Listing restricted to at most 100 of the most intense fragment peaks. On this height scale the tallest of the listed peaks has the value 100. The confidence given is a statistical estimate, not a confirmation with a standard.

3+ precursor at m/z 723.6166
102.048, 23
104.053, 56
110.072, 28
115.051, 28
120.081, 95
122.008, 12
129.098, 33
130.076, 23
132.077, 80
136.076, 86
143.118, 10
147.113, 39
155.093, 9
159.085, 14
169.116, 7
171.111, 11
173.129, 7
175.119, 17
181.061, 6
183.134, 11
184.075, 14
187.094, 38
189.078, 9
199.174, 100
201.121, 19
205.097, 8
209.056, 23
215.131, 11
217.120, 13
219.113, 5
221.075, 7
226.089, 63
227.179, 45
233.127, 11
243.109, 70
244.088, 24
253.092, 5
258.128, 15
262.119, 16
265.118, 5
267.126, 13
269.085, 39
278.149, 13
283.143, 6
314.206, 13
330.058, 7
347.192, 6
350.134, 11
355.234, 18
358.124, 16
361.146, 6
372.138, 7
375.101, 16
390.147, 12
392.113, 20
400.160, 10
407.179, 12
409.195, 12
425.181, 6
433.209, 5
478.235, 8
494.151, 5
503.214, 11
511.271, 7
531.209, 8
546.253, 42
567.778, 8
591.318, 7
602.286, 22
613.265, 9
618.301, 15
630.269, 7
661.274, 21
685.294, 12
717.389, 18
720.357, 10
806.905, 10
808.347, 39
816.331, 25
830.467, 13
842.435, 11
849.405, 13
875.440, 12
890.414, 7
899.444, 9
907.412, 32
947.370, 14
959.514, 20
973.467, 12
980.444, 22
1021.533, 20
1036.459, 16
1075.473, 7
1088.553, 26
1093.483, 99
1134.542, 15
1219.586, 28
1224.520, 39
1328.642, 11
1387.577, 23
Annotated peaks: 147.11 y1 +K; 278.15 y2 +M; 409.20 y3 +M; 205.10 y3++; 546.25 y4 +H; 661.27 y5 +D; 808.35 y6 +F; 907.41 y7 +V; 1036.46 y8 +E; 1093.48 y9 +G; 1224.52 y10 +M; 1387.58 y11 +Y; 243.11 b2 +NQ; 392.11 b3 +C[Methylthio]; 265.12 y4-NH3++; 1075.47 y9-H2O; 685.29 y11-H2O++; 262.12 internal FGG; 350.13 internal GEY; 400.16 internal FDH; 433.21 internal GEVF; 104.05 imm(M); 110.07 imm(H); 120.08 imm(F); 136.08 imm(Y)
ID: NQC[Methylthio]FGGEYMGEVFDHMMK - 99%
Mods: methylthio (MMTS) blocking on C3
Calculated mass: 2167.8294 Da
Precursor mass error: -0.7 ppm
Intensity explained: 39%
Backbone bonds with an ion: 13 of 17
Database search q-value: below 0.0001
Neutral mass: 2167.828 Da
Residues whose order the peaks leave open: N1-Q2, F4-E7

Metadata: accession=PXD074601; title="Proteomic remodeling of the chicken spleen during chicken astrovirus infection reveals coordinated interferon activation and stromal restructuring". Origin (species): Gallus gallus. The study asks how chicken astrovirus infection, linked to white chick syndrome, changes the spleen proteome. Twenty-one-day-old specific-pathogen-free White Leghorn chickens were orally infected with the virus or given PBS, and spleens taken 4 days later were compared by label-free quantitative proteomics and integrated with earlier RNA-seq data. Digest: trypsin. Mass spectrometer: Q Exactive.